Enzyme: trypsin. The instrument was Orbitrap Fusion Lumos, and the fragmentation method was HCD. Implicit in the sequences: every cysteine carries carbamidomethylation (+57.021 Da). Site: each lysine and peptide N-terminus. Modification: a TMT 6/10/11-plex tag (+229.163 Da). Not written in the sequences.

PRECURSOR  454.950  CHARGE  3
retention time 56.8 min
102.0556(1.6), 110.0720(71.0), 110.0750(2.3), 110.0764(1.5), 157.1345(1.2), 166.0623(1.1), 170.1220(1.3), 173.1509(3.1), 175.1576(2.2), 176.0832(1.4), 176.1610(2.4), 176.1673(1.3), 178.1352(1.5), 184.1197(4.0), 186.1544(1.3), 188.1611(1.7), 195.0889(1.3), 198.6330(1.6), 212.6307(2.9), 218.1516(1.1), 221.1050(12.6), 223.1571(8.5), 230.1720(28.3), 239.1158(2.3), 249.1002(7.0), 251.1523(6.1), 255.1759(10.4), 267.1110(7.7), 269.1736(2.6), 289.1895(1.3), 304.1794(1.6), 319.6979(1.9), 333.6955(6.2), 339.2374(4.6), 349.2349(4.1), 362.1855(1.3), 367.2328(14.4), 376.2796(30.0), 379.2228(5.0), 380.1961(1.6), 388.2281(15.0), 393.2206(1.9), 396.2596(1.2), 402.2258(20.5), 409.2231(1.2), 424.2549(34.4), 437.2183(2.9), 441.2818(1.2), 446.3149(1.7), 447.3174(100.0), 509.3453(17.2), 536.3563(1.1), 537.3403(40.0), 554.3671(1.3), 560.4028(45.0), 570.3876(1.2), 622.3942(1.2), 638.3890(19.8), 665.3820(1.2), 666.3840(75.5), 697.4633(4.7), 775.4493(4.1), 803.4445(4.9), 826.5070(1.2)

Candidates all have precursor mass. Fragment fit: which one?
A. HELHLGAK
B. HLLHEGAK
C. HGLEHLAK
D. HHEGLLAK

C fits best.

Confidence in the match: confident
What each peak is:
102.06 → imm E
110.07 → imm H
184.12 → b1++
212.63 → b2++
223.16 → int. HL-CO
230.17 → whole tag
239.12 → int. EH-CO
249.10 → int. EH-H2O
251.15 → int. HL
267.11 → int. EH
269.17 → b3++
333.70 → b4++
339.24 → a1
349.23 → y4++
362.19 → int. LEH-H2O
367.23 → b1
376.28 → y1
380.20 → int. LEH
393.22 → b5-H2O++
396.26 → a2
402.23 → b5++
424.25 → b2
437.22 → int. GLEH
447.32 → y2
509.35 → a3
537.34 → b3
560.40 → y3
638.39 → a4
666.38 → b4
697.46 → y4
775.45 → a5
803.44 → b5
826.51 → y5